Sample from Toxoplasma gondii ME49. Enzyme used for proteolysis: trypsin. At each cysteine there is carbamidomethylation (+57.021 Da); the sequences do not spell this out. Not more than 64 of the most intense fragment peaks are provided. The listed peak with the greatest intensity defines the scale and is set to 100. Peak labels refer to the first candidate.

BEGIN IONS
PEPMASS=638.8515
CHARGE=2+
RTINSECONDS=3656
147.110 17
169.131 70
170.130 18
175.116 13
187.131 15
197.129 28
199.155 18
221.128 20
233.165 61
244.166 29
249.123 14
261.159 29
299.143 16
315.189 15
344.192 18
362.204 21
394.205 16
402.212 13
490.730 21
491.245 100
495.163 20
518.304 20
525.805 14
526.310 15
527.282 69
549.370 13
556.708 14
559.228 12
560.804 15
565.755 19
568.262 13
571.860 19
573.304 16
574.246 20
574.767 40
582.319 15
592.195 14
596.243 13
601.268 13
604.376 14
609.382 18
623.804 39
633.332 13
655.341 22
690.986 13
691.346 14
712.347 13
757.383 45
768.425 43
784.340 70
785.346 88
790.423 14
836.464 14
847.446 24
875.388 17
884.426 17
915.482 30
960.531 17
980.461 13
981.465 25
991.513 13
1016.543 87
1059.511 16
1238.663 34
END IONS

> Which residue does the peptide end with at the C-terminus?
It is lysine (K).

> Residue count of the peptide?
It contains 11 residues.

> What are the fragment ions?
m/z 147.110: y1
m/z 233.165: a2
m/z 244.166: y2
m/z 261.159: b2
m/z 344.192: b3-H2O
m/z 362.204: b3
m/z 527.282: y5
m/z 573.304: y10-H2O++
m/z 655.341: y6
m/z 768.425: y7
m/z 915.482: y8
m/z 1016.543: y9

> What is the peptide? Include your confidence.
LFTFLQPDAPK, probability 99%

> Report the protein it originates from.
Uncharacterized protein (TGME49_221470, S8GJF4), residues 376 to 386.

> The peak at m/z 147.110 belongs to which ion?
That's y1 at m/z 147.110, in other words the last residue (K), charge 1+.